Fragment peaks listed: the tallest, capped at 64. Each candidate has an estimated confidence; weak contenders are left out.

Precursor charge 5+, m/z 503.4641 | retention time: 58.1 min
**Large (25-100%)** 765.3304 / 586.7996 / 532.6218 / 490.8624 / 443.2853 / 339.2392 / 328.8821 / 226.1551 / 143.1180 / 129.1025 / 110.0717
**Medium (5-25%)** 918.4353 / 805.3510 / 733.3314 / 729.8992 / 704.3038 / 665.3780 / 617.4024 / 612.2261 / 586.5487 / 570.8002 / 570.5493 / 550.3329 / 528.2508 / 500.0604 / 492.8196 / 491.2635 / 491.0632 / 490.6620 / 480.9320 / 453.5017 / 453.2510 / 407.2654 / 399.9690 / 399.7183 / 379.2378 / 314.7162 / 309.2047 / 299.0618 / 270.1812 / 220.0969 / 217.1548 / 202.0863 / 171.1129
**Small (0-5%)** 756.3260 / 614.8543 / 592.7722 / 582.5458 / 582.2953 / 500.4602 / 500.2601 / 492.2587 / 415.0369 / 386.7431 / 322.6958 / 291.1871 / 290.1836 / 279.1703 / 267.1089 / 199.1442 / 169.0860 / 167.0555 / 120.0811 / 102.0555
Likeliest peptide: GLM[Oxidation]RDDTLHETEDVKEAIRRL
Conf.: 99%
Bonds covered: 12 of 20 | Source protein: Cytochrome b-c1 complex subunit 7 (Uqcrb, Q9D855) | Organism: Mus musculus | Residues whose order the peaks leave open: G1-L2, M3-D6, A17-L21
Assignments:
102.0555	immonium E
110.0717	immonium H
143.1180	a2
171.1129	b2
267.1089	internal HE
314.7162	y5++
328.8821	y8+++
379.2378	y6++
443.2853	y7++
490.6620	p-CH4SO^5
490.8624	p-CH4SO^5 13C
491.0632	p-CH4SO^5 13C2
491.2635	p-CH4SO^5 13C3
492.8196	y8++
500.0604	p-NH3^5
500.2601	p-NH3^5 13C
500.4602	p-NH3^5 13C2
528.2508	b9++
532.6218	y13+++
550.3329	y9++
592.7722	b10++
614.8543	y10++
665.3780	y11++
704.3038	b6
729.8992	y12++
756.3260	b13-H2O++
765.3304	b13++
805.3510	b7
918.4353	b8

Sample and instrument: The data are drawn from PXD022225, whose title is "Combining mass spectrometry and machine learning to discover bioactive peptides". The sample comes from Mus musculus. Conditions of this sample: material: brain; strain: C57BL/KS; genotype: Lepr db/+; health: lean control; time: age 15 weeks. Digestion enzyme: none used. Ion dissociation was performed by HCD.